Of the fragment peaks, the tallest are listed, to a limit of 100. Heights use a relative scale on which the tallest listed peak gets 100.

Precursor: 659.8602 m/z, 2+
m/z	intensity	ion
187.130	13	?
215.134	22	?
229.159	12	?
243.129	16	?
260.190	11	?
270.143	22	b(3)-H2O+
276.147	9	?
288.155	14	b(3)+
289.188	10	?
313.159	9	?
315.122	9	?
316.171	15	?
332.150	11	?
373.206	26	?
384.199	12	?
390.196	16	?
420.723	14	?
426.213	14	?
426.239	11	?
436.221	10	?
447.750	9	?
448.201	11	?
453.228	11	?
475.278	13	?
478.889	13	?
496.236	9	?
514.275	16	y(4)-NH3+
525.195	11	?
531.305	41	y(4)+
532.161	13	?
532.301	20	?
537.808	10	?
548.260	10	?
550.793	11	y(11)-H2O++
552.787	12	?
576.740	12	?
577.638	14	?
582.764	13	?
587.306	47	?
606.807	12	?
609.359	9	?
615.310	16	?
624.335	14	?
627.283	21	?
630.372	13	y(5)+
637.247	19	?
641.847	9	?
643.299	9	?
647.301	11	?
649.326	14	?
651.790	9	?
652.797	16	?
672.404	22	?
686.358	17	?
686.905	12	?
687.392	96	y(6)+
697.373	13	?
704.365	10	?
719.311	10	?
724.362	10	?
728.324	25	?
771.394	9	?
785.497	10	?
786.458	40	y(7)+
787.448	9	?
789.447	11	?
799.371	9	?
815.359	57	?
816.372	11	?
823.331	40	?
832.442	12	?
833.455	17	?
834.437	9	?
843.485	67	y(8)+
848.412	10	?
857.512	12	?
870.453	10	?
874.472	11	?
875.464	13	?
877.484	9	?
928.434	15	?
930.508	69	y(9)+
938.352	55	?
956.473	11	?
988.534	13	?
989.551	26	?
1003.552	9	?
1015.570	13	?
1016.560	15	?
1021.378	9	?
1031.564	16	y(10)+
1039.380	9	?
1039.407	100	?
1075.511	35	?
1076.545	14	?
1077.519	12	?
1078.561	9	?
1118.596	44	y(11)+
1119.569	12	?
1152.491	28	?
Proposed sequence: SLSTSGVGVGWIR (prob. 99%)
Modifications: none
Molecular formula: C58H95N17O18
Monoisotopic mass: 1317.7041 Da
Bonds covered: 8 of 12
Organism: Homo sapiens
Neutral mass: 1317.706 Da
Specificity: one end was not made by the enzyme
Stretches of unproven order: S1-L2, G10-R13

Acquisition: The sample was sourced from Homo sapiens. Tissue ground under liquid nitrogen, lysed, TCA precipitated, trypsin digested; phosphopeptides enriched by IMAC; nanoElute reversed-phase gradient, timsTOF Pro in PASEF mode. Recorded for this sample: material: esophagogastric junction tissue. Proteolytic enzyme: trypsin.